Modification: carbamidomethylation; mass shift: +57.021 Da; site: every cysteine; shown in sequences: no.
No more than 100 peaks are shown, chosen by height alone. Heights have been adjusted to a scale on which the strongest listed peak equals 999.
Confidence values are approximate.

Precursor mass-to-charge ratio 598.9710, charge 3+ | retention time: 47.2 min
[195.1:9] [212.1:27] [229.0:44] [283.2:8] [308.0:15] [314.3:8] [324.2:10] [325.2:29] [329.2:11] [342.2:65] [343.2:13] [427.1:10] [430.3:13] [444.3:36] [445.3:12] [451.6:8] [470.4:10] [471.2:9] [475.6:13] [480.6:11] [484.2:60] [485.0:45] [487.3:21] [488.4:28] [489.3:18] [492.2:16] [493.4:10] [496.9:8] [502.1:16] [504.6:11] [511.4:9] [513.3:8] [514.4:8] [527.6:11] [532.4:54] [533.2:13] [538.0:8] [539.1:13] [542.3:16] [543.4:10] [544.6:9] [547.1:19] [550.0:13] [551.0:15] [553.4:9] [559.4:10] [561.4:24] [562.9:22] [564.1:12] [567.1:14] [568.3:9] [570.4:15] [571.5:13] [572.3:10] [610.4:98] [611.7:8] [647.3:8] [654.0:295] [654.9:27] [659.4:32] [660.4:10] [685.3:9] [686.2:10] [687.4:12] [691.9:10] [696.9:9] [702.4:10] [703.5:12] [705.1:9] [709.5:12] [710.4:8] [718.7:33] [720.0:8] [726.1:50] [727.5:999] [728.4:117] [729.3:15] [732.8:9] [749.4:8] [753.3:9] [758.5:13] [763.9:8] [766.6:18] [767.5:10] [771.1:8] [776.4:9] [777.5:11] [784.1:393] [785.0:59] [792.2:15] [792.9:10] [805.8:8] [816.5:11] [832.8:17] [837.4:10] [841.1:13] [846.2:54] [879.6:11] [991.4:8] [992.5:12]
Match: NNIFSGVSSIENETKR, 99%
Formula: C75H123N23O28
Intensity explained: 58%
Backbone bonds with an ion: 5 of 15
Source protein: Coiled-coil and C2 domain-containing protein (C4B63_7g202, A0A2V2VXQ3)
Residues: 394-409
Residues the ladder does not order: G6-V7, S8-R16
Ions assigned: b_2-NH3 212.1, b_2 229.0, b_3-NH3 325.2, b_3 342.2, y_9(2+) 532.4, y_11(2+) 610.4, y_12(2+) 654.0, y_13(2+) 727.5, y_14(2+) 784.1

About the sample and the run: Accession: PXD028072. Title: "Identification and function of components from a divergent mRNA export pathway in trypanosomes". The sample was sourced from Trypanosoma cruzi Dm28c. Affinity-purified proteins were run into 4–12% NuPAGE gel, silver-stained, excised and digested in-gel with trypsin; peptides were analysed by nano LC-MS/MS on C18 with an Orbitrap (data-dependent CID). The sample: strain: Dm28c; genotype: wild type. Peptides were generated by digestion with trypsin. Measured on LTQ Orbitrap XL ETD. Fragment tolerance: 0.5 m/z.